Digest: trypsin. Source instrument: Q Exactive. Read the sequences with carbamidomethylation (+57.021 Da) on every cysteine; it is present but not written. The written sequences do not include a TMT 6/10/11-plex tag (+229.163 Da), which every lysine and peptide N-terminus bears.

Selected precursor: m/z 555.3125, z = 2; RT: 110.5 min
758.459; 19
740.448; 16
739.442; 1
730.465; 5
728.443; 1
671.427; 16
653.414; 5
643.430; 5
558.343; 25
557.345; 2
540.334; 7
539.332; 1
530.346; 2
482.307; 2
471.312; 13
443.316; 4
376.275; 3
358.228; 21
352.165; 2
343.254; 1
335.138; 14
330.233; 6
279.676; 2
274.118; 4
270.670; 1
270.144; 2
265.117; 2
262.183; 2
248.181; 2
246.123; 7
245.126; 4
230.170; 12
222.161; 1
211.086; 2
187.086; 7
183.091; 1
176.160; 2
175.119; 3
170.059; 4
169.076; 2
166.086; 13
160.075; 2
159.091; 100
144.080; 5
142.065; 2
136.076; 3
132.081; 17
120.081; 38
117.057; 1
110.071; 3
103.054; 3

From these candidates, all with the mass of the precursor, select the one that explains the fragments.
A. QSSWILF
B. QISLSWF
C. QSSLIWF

Pick B, QISLSWF. Ion matches (b and y): 2 for A, 7 for B and 4 for C.

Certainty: very high, 99%
Interpreted peaks: 166.09: y1 | 352.17: y2 | 358.23: b1 | 471.31: b2 | 558.34: b3 | 671.43: b4 | 758.46: b5 | 540.33: b3-H2O | 653.41: b4-H2O | 740.45: b5-H2O | 330.23: a1 | 443.32: a2 | 530.35: a3 | 643.43: a4 | 730.47: a5 | 246.12: internal-SW-CO | 274.12: internal-SW | 120.08: imm. F | 159.09: imm. W | 230.17: whole tag